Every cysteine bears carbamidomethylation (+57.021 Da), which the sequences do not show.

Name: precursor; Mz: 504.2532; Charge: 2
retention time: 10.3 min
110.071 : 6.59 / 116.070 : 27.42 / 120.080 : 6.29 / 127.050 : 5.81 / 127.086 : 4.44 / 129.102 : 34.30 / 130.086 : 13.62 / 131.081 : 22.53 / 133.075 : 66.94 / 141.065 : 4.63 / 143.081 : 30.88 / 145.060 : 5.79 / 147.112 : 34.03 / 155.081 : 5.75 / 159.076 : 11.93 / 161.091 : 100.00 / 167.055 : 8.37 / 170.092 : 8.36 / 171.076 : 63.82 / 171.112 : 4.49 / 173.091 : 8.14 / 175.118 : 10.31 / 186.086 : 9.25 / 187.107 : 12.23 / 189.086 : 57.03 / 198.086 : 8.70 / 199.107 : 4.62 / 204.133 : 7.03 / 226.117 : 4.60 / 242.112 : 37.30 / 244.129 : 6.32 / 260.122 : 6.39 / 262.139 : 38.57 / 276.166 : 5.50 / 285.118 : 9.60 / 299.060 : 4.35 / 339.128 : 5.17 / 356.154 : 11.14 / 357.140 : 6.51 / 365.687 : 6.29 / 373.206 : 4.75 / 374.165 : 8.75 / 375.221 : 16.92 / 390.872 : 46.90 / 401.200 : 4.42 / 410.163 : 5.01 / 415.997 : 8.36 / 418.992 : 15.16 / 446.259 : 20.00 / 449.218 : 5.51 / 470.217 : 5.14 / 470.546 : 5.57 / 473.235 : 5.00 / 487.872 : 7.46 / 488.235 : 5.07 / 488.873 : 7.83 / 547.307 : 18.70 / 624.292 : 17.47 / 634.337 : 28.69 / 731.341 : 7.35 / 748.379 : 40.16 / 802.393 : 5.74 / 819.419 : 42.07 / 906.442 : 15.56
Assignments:
mz,ion
129.102,y(1)-H2O
130.086,y(1)-NH3
131.081,internal SA-CO
141.065,internal SA-H2O
147.112,y(1)
155.081,internal TA-H2O
159.076,internal SA
161.091,a(2)
171.076,b(2)-H2O
173.091,internal TA
186.086,internal AN
189.086,b(2)
242.112,b(3)-H2O
244.129,y(2)-H2O
260.122,b(3)
262.139,y(2)
356.154,b(4)-H2O
357.140,b(4)-NH3
365.687,y(7)-H2O^2
373.206,internal STAL
374.165,b(4)
375.221,y(3)
401.200,internal TALD
446.259,y(4)
547.307,y(5)
634.337,y(6)
748.379,y(7)
802.393,y(8)-NH3
819.419,y(8)
906.442,y(9)
Suggested sequence: TSANSTALDK
Certainty: 0.99
Chemical formula: C40H70N12O18 | Calculated monoisotopic mass: 1006.4931 Da | Share of listed intensity explained: 64% | Cleavages seen: 9 of 9 | Source protein: glycerol kinase (DASC09_035780, A0AAV5QQ15) | Observed mass: 1006.492 Da

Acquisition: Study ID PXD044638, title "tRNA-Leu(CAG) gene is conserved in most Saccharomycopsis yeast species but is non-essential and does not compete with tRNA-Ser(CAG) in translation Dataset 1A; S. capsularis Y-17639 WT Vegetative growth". Sample source (organism): Saccharomycopsis capsularis. Conditions of this sample: strain: NRRL Y-17639; genotype: wild type; material: cells; medium: YPD agar; time: vegetative growth, 3 days. Digestion enzyme: trypsin. Acquired on Q Exactive with HCD.